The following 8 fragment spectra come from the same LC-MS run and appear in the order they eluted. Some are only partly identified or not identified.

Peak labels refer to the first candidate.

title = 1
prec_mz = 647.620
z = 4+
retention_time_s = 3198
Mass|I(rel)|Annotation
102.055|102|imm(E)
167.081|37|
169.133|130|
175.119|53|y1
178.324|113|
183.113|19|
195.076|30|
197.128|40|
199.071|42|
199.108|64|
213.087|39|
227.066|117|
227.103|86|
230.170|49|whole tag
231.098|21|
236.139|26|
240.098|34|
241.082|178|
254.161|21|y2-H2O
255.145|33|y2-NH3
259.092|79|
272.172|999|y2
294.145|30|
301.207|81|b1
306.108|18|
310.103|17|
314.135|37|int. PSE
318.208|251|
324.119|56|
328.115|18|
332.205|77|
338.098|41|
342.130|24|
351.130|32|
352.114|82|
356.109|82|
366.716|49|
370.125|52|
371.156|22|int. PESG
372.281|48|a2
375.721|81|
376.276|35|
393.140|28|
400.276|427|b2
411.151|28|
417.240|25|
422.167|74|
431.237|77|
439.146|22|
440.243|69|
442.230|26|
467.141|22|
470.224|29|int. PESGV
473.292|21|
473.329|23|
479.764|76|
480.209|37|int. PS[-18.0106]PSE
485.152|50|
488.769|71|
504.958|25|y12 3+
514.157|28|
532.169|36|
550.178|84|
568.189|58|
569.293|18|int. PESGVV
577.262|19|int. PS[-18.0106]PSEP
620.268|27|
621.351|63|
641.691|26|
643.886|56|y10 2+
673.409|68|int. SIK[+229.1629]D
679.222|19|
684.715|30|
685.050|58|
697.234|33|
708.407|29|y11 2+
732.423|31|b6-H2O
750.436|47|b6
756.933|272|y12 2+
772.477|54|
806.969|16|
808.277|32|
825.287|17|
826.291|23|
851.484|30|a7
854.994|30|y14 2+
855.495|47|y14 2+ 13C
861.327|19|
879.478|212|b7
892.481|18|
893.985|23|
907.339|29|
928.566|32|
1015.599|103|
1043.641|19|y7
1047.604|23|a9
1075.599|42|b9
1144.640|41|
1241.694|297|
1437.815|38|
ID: [+229.1629]-AVPS[-18.0106]PSEPVPESGVVSIK[+229.1629]DPR (prob. 70%); else [+229.1629]-AVPSPS[-18.0106]EPVPESGVVSIK[+229.1629]DPR (prob. 20%)
The fragments leave the site open.
Measured neutral mass: 2586.451 Da

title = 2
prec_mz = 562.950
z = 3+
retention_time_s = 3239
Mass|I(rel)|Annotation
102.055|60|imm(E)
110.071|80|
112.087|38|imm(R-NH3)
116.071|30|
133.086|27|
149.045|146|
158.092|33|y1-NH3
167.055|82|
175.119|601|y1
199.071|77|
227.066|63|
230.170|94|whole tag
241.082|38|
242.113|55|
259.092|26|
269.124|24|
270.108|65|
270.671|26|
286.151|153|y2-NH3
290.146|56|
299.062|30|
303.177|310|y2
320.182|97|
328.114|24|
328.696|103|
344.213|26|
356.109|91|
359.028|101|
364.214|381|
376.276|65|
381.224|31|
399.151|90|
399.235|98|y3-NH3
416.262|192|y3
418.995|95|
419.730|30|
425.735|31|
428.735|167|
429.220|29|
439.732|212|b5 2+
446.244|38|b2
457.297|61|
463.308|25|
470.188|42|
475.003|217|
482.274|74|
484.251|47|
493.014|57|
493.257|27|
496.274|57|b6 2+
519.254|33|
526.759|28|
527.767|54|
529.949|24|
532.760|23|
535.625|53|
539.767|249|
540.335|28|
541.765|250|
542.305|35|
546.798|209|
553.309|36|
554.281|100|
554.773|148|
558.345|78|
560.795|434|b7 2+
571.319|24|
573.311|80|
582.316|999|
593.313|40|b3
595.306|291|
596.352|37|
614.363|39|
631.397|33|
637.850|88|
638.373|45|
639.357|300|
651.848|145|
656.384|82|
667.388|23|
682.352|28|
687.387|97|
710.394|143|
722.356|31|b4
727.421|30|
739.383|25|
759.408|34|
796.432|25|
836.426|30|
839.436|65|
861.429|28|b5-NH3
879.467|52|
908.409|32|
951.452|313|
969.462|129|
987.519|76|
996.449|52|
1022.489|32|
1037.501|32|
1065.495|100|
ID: [+229.1629]-SEFERLEC[+45.9877]LQR with an M+2 precursor (prob. 99%)
Measured neutral mass: 1685.828 Da (M+2 peak)

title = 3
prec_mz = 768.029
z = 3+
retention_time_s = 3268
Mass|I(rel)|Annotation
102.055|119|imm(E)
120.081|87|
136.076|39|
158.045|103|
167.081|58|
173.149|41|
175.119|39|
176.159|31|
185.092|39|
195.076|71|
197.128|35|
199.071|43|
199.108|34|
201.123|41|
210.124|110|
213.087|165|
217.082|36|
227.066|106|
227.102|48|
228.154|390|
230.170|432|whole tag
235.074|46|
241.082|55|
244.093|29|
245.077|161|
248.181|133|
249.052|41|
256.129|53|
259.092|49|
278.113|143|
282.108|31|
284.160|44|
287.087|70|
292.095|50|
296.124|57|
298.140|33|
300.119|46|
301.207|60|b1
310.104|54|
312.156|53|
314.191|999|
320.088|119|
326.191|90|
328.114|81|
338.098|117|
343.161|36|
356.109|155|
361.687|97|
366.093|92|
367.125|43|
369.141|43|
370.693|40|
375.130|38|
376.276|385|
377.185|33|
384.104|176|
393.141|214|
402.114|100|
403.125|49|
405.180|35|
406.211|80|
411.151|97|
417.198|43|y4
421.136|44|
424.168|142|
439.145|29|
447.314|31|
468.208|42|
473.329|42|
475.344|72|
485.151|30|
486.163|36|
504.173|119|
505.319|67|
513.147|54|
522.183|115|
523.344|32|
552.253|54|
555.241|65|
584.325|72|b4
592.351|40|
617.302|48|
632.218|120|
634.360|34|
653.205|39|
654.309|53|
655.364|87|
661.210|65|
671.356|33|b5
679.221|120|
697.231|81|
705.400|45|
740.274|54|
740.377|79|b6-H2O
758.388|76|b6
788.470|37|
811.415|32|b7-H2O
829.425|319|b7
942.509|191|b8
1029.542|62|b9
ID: [+229.1629]-APGESSAISM[+15.9949]GIVSVSS[+79.9663]PDVS (prob. 60%); else [+229.1629]-APGESSAISM[+15.9949]GIVSVS[+79.9663]SPDVS (prob. 15%); else [+229.1629]-APGESSAISM[+15.9949]GIVS[+79.9663]VSSPDVS (prob. 5%)
The fragments leave the site open.
Measured neutral mass: 2301.065 Da

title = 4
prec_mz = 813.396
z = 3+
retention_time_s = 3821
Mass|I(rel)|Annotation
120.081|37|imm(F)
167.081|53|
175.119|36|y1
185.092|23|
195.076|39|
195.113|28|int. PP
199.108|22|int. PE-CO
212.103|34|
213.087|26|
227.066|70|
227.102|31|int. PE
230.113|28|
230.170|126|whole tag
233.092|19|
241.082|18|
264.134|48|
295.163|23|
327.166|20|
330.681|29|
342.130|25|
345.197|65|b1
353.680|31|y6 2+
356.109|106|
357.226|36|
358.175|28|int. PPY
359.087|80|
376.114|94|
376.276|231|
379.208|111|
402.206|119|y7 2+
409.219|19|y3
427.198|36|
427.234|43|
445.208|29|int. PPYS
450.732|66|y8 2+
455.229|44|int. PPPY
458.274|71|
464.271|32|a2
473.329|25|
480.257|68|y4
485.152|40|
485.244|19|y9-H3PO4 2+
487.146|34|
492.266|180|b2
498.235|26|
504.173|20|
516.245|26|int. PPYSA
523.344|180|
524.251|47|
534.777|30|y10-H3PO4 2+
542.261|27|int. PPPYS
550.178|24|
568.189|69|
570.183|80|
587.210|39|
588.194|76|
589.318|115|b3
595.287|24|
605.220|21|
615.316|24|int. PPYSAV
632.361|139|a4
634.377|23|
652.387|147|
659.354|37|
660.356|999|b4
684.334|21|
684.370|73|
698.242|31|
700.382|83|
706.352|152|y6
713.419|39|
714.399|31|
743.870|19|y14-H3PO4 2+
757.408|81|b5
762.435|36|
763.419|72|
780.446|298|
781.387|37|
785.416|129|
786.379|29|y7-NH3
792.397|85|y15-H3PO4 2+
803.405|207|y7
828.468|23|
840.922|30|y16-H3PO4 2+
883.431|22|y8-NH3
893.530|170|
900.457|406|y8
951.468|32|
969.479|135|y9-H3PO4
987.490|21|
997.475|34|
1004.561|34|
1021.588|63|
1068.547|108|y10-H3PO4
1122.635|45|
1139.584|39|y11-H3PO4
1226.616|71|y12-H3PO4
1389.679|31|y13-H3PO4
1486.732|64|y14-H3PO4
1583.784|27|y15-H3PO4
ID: [+229.1629]-DFPAPPPYSAVS[+79.9663]PPPEAFSR (prob. 99%)
Measured neutral mass: 2437.166 Da
Termini: one end was not made by the enzyme

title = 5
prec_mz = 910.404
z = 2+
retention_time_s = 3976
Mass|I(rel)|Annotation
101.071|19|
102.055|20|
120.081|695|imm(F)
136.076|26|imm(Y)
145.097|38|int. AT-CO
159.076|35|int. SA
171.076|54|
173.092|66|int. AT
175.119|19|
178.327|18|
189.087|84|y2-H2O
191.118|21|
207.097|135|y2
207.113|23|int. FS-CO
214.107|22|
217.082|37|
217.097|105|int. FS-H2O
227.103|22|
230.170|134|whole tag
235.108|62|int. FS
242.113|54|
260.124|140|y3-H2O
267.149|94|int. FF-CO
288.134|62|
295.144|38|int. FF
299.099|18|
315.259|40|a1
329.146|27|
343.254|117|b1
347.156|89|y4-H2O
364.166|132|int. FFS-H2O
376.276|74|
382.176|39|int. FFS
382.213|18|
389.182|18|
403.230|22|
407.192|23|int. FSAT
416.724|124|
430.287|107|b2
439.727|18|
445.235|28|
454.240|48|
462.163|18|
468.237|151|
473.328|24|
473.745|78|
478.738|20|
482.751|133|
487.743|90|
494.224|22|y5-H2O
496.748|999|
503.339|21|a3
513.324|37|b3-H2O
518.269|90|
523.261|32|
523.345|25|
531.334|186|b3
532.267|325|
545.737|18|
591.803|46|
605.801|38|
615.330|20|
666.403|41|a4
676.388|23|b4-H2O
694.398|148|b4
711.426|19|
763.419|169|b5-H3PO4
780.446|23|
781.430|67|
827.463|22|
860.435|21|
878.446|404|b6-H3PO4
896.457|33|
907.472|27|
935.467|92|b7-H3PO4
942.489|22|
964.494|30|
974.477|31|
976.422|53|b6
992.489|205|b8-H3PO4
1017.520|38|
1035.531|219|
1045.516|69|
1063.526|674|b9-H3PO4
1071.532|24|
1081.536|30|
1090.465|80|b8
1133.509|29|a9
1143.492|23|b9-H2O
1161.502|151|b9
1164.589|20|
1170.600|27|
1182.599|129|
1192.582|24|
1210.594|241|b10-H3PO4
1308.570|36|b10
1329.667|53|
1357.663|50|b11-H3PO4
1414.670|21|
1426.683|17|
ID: [+229.1629]-LSTYS[+79.9663]DGGAFFSATS (prob. 99%)
Measured neutral mass: 1818.793 Da
Termini: one end was not made by the enzyme

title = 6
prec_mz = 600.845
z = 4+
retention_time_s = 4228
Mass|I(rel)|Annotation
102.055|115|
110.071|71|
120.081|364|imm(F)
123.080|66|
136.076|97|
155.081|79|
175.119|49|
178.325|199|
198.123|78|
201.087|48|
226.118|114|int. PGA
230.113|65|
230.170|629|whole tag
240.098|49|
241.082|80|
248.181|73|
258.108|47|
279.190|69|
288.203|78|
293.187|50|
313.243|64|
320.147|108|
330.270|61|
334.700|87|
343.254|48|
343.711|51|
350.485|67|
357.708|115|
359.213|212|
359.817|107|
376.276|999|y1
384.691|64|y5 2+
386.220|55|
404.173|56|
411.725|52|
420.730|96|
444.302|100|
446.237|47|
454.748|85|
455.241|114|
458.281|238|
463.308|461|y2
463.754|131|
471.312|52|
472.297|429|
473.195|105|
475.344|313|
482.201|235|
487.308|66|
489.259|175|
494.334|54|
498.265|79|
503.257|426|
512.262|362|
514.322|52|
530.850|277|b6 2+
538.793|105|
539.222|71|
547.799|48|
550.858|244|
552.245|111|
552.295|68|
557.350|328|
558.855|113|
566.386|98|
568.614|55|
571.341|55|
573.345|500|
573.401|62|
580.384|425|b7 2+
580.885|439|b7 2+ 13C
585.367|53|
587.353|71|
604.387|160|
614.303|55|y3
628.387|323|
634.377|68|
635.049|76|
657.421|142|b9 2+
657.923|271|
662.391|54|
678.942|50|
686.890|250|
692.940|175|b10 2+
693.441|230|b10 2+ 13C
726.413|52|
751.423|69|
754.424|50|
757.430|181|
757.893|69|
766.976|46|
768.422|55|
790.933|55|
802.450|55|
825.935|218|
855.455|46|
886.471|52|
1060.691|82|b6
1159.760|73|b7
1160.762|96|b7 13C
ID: [+229.1629]-K[+229.1629]GVLFGVPGAFTPGC[+47.9847]SK[+229.1629] (prob. 90%)
Measured neutral mass: 2399.351 Da

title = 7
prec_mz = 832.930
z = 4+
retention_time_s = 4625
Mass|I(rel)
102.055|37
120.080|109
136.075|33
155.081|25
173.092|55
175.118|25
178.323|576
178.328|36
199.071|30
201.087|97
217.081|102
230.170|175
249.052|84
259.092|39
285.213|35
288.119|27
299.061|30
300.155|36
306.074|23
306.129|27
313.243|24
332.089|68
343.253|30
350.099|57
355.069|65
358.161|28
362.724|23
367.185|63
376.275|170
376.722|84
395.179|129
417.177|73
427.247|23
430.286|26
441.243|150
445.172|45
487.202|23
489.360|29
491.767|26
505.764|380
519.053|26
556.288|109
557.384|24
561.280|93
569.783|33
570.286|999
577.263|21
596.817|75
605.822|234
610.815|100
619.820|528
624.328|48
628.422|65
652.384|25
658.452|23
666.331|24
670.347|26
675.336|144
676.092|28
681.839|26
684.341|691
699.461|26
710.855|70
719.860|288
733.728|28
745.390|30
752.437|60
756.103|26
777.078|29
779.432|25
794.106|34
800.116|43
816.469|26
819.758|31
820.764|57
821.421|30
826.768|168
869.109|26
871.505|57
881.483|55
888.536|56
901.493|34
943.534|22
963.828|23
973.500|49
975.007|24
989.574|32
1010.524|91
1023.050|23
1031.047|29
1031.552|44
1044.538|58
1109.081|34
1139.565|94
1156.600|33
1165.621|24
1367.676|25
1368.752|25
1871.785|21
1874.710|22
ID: unidentified
Measured neutral mass: 3327.691 Da

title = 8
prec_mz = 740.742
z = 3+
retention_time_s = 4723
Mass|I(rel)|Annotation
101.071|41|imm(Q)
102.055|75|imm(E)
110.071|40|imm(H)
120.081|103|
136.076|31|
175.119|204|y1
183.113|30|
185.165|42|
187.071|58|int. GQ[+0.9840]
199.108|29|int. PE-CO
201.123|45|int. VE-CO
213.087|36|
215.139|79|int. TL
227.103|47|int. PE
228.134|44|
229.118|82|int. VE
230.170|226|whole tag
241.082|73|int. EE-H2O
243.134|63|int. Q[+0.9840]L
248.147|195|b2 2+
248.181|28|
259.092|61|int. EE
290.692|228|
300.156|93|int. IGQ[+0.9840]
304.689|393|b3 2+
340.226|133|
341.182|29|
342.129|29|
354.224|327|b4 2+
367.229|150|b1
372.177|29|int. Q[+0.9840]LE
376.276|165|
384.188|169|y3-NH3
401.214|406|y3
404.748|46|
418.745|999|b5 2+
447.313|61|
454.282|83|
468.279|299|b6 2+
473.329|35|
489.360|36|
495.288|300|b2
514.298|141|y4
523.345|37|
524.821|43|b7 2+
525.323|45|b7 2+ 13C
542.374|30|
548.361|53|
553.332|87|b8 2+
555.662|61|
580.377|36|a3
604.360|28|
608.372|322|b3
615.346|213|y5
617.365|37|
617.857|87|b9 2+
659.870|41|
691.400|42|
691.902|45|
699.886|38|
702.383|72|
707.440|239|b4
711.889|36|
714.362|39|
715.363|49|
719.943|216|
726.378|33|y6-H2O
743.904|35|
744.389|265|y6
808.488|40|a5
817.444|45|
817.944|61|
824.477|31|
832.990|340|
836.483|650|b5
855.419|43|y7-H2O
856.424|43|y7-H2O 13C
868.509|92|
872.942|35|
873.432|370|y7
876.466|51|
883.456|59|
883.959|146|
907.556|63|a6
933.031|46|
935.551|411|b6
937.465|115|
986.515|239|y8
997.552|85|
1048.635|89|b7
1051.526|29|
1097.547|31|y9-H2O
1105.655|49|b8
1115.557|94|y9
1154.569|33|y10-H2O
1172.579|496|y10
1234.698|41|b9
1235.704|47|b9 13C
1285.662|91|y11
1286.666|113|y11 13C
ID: [+229.1629]-HQLVEVIGQ[+0.9840]LEETLPER (prob. 99%)
Measured neutral mass: 2219.204 Da

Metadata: Sample origin: Mus musculus. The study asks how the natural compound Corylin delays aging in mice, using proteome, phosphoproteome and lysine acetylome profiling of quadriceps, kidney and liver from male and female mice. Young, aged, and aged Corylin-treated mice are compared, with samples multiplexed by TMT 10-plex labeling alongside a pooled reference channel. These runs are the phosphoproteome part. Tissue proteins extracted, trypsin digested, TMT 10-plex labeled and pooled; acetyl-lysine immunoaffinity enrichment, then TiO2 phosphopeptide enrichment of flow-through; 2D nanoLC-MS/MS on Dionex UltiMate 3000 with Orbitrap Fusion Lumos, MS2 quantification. Digestion was done with trypsin. Tandem mass spectra were obtained on Orbitrap Fusion Lumos.